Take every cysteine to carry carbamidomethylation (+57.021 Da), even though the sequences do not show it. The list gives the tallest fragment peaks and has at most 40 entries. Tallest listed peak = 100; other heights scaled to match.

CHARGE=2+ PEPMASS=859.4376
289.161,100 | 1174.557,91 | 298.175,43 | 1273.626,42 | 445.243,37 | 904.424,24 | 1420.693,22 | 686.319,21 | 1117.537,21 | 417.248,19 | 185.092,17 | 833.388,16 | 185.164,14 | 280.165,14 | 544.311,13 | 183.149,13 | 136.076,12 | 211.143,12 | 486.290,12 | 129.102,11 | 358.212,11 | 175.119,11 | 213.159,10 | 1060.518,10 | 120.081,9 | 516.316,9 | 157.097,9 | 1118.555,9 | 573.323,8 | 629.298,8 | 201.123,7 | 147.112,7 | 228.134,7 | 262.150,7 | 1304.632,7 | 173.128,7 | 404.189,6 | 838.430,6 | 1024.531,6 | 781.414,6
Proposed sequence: SPIFVGGGVAFGPQN[Deamidated]NR 0.98
Modifications: deamidation on N15
Monoisotopic mass: 1716.8584 Da
Precursor error: +1.3 ppm
Share of listed intensity explained: 82%
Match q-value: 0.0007
Observed mass: 1716.861 Da
Stretches of unproven order: S1-P2, G8-V9, P13-Q14
Annotation: 175.119 is y1, 289.161 is y2, 404.189 is y3, 629.298 is y5, 686.319 is y6, 833.388 is y7, 904.424 is y8, 1060.518 is y10, 1117.537 is y11, 1174.557 is y12, 1273.626 is y13, 1420.693 is y14, 185.092 is b2, 298.175 is b3, 445.243 is b4, 544.311 is b5, 280.165 is b3-18, 157.097 is a2, 417.248 is a4, 516.316 is a5, 183.149 is int PI-28, 211.143 is int PI, 228.134 is int GVA, 358.212 is int PIF, 120.081 is immonium F

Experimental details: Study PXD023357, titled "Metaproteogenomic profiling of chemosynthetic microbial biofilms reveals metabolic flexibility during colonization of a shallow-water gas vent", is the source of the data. Sample details: organism: microbial mat metagenome (Epsilon- and Gammaproteobacteria); material: filamentous microbial biofilm; setting: shallow-water marine gas vent, about 3 m depth; extract: total protein, Laemmli buffer and urea, in-gel trypsin digest; method: label-free nanoLC-MS/MS, C18, Q Exactive HF, data-dependent acquisition. The enzyme used for digestion was trypsin.